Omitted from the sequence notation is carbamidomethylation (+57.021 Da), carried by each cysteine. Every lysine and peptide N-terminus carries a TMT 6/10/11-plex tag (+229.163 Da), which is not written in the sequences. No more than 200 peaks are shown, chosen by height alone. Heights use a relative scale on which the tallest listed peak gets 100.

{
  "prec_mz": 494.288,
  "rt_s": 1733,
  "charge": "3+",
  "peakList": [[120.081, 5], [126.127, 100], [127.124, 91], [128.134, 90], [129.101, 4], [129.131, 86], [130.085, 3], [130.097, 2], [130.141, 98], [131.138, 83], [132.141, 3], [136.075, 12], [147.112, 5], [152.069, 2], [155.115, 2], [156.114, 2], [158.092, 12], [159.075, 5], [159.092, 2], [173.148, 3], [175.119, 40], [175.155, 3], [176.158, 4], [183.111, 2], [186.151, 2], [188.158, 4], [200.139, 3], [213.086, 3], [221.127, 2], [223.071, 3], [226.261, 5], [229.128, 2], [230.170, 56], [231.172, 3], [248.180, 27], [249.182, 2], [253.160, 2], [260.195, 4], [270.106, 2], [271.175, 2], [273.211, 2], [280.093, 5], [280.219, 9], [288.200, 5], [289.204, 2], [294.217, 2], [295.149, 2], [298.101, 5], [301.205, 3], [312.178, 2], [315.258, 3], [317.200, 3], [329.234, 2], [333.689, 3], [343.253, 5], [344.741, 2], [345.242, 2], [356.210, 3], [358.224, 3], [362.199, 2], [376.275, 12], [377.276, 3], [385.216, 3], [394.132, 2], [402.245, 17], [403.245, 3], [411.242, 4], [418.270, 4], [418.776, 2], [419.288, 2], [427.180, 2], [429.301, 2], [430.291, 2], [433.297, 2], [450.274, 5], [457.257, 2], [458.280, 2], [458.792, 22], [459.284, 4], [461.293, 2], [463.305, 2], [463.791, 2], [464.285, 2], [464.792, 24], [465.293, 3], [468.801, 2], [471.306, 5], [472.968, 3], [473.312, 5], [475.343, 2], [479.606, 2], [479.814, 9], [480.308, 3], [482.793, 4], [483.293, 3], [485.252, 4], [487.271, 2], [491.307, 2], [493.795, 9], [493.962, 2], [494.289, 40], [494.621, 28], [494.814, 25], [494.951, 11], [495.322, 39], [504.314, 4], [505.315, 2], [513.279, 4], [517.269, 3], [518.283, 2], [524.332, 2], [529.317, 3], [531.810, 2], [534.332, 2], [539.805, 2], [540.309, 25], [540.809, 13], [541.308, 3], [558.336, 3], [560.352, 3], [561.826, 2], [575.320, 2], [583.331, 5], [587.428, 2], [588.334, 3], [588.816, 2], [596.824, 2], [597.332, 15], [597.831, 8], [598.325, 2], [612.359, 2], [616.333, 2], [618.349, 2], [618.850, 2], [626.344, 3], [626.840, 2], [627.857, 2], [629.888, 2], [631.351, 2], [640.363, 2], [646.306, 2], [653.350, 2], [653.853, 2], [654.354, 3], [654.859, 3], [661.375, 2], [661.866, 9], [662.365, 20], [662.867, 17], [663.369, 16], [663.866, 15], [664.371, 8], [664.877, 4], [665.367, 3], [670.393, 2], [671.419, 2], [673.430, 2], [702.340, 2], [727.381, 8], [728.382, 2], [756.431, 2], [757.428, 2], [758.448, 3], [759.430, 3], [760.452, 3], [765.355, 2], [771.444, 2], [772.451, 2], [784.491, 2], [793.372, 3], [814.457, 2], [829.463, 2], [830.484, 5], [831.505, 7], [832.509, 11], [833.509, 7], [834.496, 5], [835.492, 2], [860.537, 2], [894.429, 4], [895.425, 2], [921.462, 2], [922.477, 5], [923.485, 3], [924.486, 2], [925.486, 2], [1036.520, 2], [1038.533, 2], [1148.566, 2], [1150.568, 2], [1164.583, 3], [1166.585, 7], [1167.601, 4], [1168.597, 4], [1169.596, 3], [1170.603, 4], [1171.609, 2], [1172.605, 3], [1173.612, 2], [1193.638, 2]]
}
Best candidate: KTFEDNIR (confidence 0.99)
Modified residues: only the fixed ones | Calculated monoisotopic mass: 1479.8451 Da | Matched intensity: 57% | Source protein: Crooked neck-like protein 1 (CRNKL1, Q9BZJ0) | Residues: 229-236 | Neutral mass: 1479.842 Da
Assigned peaks: immonium F (120.081); reporter ion (126.127); reporter ion (127.124); reporter ion (128.134); reporter ion (129.131); reporter ion (130.141); reporter ion (131.138); reporter ion iso1 (132.141); y1-NH3 (158.092); y1 (175.119); intact tag (230.170); intact tag iso1 (231.172); y2-NH3 (271.175); y2 (288.200); y2 iso1 (289.204); b1^2 (294.217); b2^2 (344.741); b2^2 iso1 (345.242); y3-NH3 (385.216); y3 (402.245); y3 iso1 (403.245); b3^2 (418.270); b3^2 iso1 (418.776); b4^2 (482.793); b4^2 iso1 (483.293); p^3 (494.289); p^3 iso1 (494.621); p^3 iso2 (494.951); y4 (517.269); b5^2 (540.309); b5^2 iso1 (540.809); b5^2 iso2 (541.308); b1 (587.428); b6-H2O^2 (588.334); b6-NH3^2 (588.816); b6^2 (597.332); b6^2 iso1 (597.831); y5 (646.306); y6 (793.372); y7 (894.429); y7 iso1 (895.425); b6 (1193.638)

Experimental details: Taxonomy: Homo sapiens. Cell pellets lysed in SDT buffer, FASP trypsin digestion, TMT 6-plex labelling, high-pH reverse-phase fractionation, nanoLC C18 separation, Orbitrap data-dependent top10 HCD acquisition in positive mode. Experimental condition: strain: SaOS-2; material: osteosarcoma cells; tmt mix: MST4 overexpression and empty vector control, three replicates each. Enzyme used for proteolysis: trypsin. Mass spectrometer Orbitrap Fusion, fragmentation HCD.